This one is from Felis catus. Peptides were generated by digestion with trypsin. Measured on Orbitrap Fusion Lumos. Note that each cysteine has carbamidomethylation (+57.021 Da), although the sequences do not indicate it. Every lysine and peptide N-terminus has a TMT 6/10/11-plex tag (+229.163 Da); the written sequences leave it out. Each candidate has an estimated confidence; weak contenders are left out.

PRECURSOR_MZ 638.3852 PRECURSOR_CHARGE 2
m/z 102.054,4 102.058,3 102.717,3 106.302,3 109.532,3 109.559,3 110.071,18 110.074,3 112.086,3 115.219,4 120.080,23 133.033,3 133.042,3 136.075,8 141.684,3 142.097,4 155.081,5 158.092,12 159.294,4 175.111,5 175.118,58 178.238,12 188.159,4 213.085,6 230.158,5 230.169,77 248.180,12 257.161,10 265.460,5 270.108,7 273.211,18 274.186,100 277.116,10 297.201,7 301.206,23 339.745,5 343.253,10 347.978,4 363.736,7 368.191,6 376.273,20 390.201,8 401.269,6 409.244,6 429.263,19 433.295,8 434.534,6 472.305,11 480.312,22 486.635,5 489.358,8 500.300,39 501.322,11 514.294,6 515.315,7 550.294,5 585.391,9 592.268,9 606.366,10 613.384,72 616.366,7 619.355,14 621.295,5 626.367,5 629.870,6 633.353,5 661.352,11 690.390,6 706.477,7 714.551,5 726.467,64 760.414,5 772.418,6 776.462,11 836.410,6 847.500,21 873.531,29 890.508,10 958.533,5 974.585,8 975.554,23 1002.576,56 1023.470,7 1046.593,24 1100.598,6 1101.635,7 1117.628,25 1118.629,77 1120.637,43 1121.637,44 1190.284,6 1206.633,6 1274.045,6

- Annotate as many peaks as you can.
  175.118 (y1+), 274.186 (y2+), 550.294 (y4+), 776.462 (y6+), 847.500 (y7+), 975.554 (y8+), 301.206 (b1+), 429.263 (b2+), 500.300 (b3+), 613.384 (b4+), 726.467 (b5+), 873.531 (b6+), 1002.576 (b7+), 1101.635 (b8+), 158.092 (y1-NH3+), 257.161 (y2-NH3+), 958.533 (y8-NH3+), 273.211 (a1+), 401.269 (a2+), 472.305 (a3+), 585.391 (a4+), 974.585 (a7+), 629.870 (parent-NH3++), 277.116 (internal FE), 390.201 (internal LFE), 102.054 (immonium E), 112.086 (immonium R-NH3), 120.080 (immonium F), 230.169 (whole tag)

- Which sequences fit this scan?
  {"AQALLFEVR": "firm, 99%"}

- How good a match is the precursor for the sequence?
  Calculation gives m/z 638.3848, hence an error of +0.7 ppm.

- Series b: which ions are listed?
  b1, b2, b3, b4, b5, b6, b7 and b8.

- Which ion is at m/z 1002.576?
  The m/z 1002.576 peak is b7+, meaning the first 7 residues (AQALLFE), charge 1+.

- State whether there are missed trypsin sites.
  None were missed.